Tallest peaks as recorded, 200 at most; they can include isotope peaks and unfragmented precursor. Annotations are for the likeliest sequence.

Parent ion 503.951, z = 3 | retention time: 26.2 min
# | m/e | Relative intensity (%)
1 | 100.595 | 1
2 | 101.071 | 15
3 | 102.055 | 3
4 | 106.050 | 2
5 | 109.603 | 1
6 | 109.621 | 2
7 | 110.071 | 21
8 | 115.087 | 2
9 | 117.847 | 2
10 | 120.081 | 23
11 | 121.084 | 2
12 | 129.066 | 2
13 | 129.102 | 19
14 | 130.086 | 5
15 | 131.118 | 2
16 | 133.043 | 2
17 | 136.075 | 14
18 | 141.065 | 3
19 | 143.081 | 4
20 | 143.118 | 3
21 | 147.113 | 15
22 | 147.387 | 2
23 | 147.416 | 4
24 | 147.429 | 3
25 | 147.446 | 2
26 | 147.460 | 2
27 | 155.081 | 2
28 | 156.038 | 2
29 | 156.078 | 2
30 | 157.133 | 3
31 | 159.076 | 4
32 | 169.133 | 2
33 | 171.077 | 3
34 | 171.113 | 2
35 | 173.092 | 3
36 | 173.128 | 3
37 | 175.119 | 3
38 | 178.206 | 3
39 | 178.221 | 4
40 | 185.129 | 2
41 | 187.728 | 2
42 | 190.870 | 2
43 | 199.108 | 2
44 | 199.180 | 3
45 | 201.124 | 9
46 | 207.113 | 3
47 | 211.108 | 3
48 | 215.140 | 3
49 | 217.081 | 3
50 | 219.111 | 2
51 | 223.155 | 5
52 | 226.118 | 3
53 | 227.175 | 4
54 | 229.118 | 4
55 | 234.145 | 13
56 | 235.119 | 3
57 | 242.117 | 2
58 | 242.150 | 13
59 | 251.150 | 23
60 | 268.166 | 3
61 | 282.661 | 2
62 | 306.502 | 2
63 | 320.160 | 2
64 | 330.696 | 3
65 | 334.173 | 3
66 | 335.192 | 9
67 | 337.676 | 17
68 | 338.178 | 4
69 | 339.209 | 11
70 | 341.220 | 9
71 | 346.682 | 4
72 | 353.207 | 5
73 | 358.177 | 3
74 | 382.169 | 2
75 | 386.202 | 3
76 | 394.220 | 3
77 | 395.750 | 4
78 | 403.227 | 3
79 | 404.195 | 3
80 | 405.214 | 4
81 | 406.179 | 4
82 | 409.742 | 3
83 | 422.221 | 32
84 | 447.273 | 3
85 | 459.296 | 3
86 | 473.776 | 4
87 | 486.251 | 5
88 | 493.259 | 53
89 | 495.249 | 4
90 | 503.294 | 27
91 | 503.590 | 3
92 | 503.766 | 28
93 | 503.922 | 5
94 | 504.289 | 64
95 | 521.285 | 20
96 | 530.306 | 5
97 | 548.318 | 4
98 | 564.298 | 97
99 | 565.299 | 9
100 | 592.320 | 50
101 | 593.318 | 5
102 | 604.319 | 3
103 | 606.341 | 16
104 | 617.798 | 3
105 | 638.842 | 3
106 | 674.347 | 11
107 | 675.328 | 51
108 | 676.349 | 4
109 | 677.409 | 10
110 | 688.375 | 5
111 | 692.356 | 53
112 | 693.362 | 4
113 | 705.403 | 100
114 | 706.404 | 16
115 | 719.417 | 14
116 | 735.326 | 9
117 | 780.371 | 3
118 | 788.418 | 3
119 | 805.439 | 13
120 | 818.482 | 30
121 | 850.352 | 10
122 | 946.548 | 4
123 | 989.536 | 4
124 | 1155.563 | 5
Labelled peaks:
147.113  y1 +K
234.145  y2 +S
335.192  y3 +T
493.259  y5 +AS
564.298  y6 +A
692.356  y7 +Q
346.682  y7^2
805.439  y8 +L
403.227  y8^2
171.113  b2 +VA
422.221  b4 +NH
521.285  b5 +V
592.320  b6 +A
705.403  b7 +L
353.207  b7^2
818.482  b8 +L
409.742  b8^2
946.548  b9 +Q
473.776  b9^2
638.842  b13^2
129.102  y1-18
130.086  y1-17
674.347  y7-18
675.328  y7-17
337.676  y7-18^2
788.418  y8-17
394.220  y8-18^2
404.195  b4-18
688.375  b7-17
143.118  a2
677.409  a7
115.087  int(AA-28)
141.065  int(AS-18)
143.081  int(AA)
157.133  int(AL-28)
159.076  int(AS)
185.129  int(AL)
199.180  int(LL-28)
227.175  int(LL)
242.150  int(LQ)
358.177  int(QAAS)
101.071  imm(Q)
110.071  imm(H)
338.178  y7-18^2 M+1
565.299  y6 M+1
593.318  b6 M+1
693.362  y7 M+1
706.404  b7 M+1
Peptide: VANHVALLQAASTSK [confident, 99%]
Modified residues: none
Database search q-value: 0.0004

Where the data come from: Sample details: run type: standard; material: synthetic tryptic peptide pool. Fragment spectra were generated by HCD and measured on Orbitrap Fusion ETD. These are synthetic peptides, not a digest.